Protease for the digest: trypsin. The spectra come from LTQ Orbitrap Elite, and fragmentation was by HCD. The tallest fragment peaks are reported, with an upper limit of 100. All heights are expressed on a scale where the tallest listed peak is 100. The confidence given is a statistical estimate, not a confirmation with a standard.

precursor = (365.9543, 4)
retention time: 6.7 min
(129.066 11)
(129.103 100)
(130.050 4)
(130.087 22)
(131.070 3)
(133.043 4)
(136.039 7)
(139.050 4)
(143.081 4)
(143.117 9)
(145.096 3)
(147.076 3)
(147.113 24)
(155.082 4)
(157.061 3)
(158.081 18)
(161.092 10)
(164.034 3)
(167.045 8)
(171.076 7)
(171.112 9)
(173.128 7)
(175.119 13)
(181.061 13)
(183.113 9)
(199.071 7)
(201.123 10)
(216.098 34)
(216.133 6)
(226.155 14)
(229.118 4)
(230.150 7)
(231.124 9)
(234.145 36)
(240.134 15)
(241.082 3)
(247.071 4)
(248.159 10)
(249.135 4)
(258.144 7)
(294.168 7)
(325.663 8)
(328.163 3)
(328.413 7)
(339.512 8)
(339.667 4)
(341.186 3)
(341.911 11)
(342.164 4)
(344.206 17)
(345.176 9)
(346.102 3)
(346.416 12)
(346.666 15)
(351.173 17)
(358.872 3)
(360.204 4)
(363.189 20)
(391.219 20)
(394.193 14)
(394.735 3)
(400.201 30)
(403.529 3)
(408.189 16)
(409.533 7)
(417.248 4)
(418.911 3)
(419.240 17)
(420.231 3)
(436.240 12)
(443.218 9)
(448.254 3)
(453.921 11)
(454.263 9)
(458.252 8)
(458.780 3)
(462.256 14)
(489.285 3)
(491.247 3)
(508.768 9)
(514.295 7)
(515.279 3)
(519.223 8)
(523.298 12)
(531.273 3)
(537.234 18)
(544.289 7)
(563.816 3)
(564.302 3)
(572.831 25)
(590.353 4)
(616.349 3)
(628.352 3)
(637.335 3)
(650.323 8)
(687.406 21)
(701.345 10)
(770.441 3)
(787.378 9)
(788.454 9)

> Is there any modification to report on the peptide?
No.

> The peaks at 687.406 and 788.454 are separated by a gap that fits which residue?
Peak-to-peak difference 101.048; matches threonine (T), residue mass 101.048.

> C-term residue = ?
The residue is lysine (K).

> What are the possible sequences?
TSQVEKTPKVESK
Probability: 0.99

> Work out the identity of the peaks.
129.103 -> y1-H2O, 130.087 -> y1-NH3, 147.113 -> y1, 161.092 -> a2, 171.076 -> b2-H2O, 216.133 -> y2-H2O, 234.145 -> y2, 344.206 -> y6++, 345.176 -> y3-H2O, 363.189 -> y3, 394.735 -> y7++, 453.921 -> y12+++, 458.780 -> y8++, 462.256 -> y4, 514.295 -> y9-H2O++, 523.298 -> y9++, 572.831 -> y10++, 590.353 -> y5, 628.352 -> y11-NH3++, 687.406 -> y6, 770.441 -> y7-H2O, 788.454 -> y7

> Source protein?
Microtubule-associated protein 1B (Map1b, P14873), residues 571 to 583.